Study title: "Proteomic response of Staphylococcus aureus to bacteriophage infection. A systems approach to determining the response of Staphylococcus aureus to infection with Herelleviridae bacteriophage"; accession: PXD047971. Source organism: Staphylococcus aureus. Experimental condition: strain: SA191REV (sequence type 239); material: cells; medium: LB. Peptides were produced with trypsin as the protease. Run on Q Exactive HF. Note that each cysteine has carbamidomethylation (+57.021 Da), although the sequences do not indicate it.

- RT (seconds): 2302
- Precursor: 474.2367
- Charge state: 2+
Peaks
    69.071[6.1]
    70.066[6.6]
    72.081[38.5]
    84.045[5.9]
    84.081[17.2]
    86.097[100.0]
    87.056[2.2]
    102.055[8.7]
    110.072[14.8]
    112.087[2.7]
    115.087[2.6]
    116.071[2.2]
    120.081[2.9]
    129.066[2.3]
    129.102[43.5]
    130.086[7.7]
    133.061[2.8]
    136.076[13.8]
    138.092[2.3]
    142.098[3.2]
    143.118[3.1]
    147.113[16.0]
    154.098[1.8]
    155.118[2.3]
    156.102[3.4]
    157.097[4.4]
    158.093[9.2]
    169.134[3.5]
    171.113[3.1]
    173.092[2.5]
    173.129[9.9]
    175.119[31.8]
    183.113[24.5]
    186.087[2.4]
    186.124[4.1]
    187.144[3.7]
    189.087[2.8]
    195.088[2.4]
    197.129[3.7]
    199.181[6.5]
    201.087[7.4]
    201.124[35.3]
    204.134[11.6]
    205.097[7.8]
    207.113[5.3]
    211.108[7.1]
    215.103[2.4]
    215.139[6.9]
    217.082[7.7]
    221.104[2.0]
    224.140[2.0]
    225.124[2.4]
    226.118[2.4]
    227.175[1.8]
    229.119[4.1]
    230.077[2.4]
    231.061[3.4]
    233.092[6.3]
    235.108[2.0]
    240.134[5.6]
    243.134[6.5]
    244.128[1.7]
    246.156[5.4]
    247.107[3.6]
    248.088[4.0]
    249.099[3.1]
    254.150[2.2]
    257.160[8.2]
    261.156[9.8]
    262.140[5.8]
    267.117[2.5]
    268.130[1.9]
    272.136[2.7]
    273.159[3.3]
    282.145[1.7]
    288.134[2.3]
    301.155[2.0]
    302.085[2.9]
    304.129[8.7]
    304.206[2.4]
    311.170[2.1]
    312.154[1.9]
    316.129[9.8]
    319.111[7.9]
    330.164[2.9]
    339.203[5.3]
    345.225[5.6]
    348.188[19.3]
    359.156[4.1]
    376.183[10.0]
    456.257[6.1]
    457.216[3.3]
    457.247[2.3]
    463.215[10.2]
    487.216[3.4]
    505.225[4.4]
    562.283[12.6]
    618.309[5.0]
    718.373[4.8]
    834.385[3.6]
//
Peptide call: ISELENDK [firm]
Mods: none; Chemical formula: C39H66N10O17; Theoretical neutral mass: 946.4607 Da; Precursor error: -2.0 ppm; Bonds covered: 7 of 7; Observed mass: 946.459 Da; Residues the ladder does not order: none
Ions assigned:
147.113,y1
262.140,y2
376.183,y3
505.225,y4
618.309,y5
834.385,y7
201.124,b2
330.164,b3
129.102,y1-H2O
130.086,y1-NH3
244.128,y2-H2O
359.156,y3-NH3
487.216,y4-H2O
183.113,b2-H2O
312.154,b3-H2O
173.129,a2
84.045,immonium E-H2O
84.081,immonium K-NH3
86.097,immonium L/I
87.056,immonium N
102.055,immonium E
Looks chimeric with: EVGVVDSGGK (2+, m/z 473.75): y2 204.134, b2 229.119, y3 261.156, y4 348.188, y5 463.215, y6 562.283, y8 718.373